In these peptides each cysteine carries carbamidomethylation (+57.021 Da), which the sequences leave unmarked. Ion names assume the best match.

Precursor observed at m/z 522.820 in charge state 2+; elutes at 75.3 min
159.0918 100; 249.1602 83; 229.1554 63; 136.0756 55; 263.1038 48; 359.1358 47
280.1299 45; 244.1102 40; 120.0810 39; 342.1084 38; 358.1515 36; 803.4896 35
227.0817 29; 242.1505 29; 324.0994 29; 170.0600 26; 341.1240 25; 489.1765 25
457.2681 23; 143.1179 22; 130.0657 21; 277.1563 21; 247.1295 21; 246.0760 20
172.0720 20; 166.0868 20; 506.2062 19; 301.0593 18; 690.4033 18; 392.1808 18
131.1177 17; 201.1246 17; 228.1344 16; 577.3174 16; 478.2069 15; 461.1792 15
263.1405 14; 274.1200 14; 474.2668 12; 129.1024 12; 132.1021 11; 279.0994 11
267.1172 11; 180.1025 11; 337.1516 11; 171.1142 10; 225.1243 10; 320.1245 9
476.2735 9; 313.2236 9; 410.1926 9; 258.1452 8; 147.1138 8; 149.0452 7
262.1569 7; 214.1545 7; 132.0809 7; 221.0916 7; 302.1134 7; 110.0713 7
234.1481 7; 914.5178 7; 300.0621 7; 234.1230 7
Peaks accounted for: 147.11 -> y1 | 234.15 -> y2 | 476.27 -> y4 | 577.32 -> y5 | 690.40 -> y6 | 803.49 -> y7 | 242.15 -> b2 | 129.10 -> y1-H2O | 914.52 -> y8-NH3 | 457.27 -> y8-H2O²⁺ | 225.12 -> b2-NH3 | 214.15 -> a2
Suggested sequence: IQLITEISK
Confidence: 0.90
Calculated mass: 1043.6227 Da
Explained intensity: 13%
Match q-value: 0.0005
Source protein: Cytochrome P450 2X8 precursor (cyp2x8, Q6GQM8)
Termini: one end was not made by the enzyme
Order not shown by the fragments: I1-Q2, E6-I7

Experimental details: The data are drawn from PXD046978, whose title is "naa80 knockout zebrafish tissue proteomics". The sample material stems from Danio rerio. Zebrafish carrying CRISPR knockout alleles of naa80, the actin N-terminal acetyltransferase, were used to test whether Naa80 acetylates actins in vivo. Skeletal muscle, heart and gut from wild-type, heterozygous and homozygous (two allele) adult fish were analysed by shotgun proteomics to read actin N-terminal acetylation status. Recorded for this sample: material: gut; genotype: wild type. The digestion used trypsin. For these measurements the instrument was Orbitrap Exploris 480 and fragmentation was done by HCD.